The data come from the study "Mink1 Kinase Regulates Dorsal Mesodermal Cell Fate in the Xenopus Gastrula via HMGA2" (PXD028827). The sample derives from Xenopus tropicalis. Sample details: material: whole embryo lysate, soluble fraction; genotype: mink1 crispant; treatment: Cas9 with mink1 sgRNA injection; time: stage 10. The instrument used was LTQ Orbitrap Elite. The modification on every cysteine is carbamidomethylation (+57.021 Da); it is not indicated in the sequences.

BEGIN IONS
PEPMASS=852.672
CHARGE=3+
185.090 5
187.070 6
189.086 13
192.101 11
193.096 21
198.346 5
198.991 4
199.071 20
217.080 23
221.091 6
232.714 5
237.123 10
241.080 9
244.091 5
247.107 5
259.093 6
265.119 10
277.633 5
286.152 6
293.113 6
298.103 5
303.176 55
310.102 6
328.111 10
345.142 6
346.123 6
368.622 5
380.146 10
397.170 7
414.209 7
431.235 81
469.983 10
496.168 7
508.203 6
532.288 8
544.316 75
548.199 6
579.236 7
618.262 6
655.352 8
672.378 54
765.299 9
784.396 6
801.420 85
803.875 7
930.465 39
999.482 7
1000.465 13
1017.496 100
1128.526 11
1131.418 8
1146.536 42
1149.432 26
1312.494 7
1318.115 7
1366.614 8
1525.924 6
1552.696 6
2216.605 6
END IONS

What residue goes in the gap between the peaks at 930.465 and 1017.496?
For a gap of 87.031, the match is serine (S), with residue mass 87.032.

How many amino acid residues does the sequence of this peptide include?
21 amino acid residues.

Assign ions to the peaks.
1017.50 y8; 801.42 y6; 431.24 y3; 544.32 y4; 303.18 y2; 672.38 y5; 1146.54 y9; 930.47 y7; 1149.43 b11-H3PO4; 217.08 internal-TD; 193.10 internal-GY-CO; 199.07 internal-TD-H2O; 1000.47 y8-NH3; 189.09 internal-TD-CO; 1128.53 y9-H2O; 380.15 b3; 237.12 a2; 265.12 b2; 328.11 internal-ESE-H2O; 241.08 internal-EE-H2O; 765.30 b7; 1366.61 y11; 655.35 y5-NH3; 414.21 y3-NH3; 999.48 y8-H2O; 1312.49 b12-H3PO4; 579.24 b5; 293.11 internal-YE; 345.14 internal-TDQ; 346.12 internal-ESE; 286.15 y2-NH3; 784.40 y6-NH3; 508.20 b4; 259.09 internal-EE; 618.26 b6-H2O; 187.07 internal-GE; 221.09 internal-GY; 247.11 b2-H2O; 244.09 internal-DQ

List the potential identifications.
YTDQAGEES[Phospho]EGYESEEQLQQR, probability 0.99

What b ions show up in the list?
b2, b3, b4, b5 and b7.

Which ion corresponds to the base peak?
What appears at m/z 1017.496 is y8, namely the last 8 residues (SEEQLQQR), charge 1+.

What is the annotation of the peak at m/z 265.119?
At m/z 265.119 the ion is b2, which denotes the first 2 residues (YT), charge 1+.